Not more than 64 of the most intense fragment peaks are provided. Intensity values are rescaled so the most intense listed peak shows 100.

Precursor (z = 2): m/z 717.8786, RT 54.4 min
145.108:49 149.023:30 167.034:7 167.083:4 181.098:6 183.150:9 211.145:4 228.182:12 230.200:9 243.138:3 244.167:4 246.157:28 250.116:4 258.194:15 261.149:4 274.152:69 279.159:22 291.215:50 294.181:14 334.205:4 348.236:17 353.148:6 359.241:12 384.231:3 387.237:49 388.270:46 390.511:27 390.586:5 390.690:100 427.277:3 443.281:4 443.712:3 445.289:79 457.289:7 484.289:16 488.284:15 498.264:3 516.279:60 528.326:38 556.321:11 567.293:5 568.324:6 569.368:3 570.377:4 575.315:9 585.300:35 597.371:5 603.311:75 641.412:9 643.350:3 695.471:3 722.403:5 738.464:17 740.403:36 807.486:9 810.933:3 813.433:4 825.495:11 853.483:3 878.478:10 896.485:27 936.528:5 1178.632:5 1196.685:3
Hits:
#1 [iTRAQ4plex]-IEPIPGES[Phospho]PK[iTRAQ4plex] | secure, 99%
Formula: C56[13C]6H104N13[15N]2O21P
Monoisotopic mass: 1433.7411 Da
Precursor error: +1.1 ppm
Intensity explained: 26%
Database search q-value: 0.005
Observed mass: 1433.743 Da
Order taken from the database: P5-S8
What each peak is:
  291.215 y1
  145.108 tag ion
  387.237 b2
  388.270 y2
  740.403 y6-H3PO4
  484.289 b3
  258.194 b1
  359.241 a2
  230.200 a1
  457.289 y3-H3PO4
  597.371 b4
  643.350 y5-H3PO4

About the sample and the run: Sample source (organism): Homo sapiens. Cleavage enzyme: trypsin. Spectra from LTQ Orbitrap Velos.